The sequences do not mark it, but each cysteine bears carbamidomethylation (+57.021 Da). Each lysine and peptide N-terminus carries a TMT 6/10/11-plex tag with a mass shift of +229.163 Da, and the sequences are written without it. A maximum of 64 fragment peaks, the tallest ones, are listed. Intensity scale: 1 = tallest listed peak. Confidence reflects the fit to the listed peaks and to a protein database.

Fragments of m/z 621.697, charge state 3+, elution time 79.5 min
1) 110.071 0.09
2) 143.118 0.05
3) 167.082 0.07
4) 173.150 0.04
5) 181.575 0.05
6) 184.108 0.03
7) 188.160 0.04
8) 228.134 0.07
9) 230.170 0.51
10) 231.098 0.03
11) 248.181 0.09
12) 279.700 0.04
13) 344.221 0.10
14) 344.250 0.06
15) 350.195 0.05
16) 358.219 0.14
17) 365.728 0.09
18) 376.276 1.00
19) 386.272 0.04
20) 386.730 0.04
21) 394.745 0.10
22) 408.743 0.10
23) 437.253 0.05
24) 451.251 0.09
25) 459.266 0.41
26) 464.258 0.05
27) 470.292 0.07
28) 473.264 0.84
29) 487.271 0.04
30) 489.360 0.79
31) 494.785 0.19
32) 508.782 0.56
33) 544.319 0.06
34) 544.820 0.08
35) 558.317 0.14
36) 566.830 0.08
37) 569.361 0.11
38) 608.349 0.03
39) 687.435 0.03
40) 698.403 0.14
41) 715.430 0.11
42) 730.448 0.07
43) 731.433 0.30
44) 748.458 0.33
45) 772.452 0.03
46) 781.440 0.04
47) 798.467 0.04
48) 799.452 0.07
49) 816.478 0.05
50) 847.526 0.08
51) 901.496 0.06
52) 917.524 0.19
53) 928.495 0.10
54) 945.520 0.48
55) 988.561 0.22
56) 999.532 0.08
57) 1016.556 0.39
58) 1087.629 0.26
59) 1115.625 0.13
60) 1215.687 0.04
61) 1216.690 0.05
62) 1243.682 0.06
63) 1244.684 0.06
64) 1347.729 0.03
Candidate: RTVETEAVQMLK
ID confidence: 99%
Share of listed intensity explained: 78%; Cleavages seen: 9 of 11; Protein: Serine/threonine-protein phosphatase 2A 56 kDa regulatory subunit (Ppp2r5d, Q7TNL5); Residues: 542-553; Species: Mus musculus; Measured neutral mass: 1862.069 Da
Annotated peaks: 228.134 int. VQ; 230.170 intact tag; 231.098 int. ET; 358.219 b4(2+); 376.276 y1; 386.272 b1; 408.743 b5(2+); 464.258 b6-H2O(2+); 470.292 b2-NH3; 473.264 b6(2+); 489.360 y2; 508.782 b7(2+); 558.317 b8(2+); 569.361 b3-NH3; 687.435 a4; 698.403 b4-NH3; 715.430 b4; 730.448 y4-H2O; 731.433 y4-NH3; 748.458 y4; 798.467 b5-H2O; 799.452 b5-NH3; 816.478 b5; 847.526 y5; 917.524 a6; 928.495 b6-NH3; 945.520 b6; 988.561 a7; 999.532 b7-NH3; 1016.556 b7; 1087.629 a8; 1115.625 b8; 1215.687 a9; 1216.690 a9 M+1; 1243.682 b9; 1244.684 b9 M+1

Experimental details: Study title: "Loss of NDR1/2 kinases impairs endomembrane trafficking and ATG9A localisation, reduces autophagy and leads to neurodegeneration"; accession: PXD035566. Species of origin: Mus musculus. The sample: strain: C57BL/6J background; material: hippocampus; time: postnatal day 20; extract: total proteome (phospho-enrichment flow-through), high-pH reversed-phase fraction; tmt mix: 5 control and 5 Ndr1/2 double knockout hippocampi; fraction: high-pH fraction 4. Peptides were produced with trypsin as the protease. Note that the data were acquired on Orbitrap Eclipse with HCD fragmentation.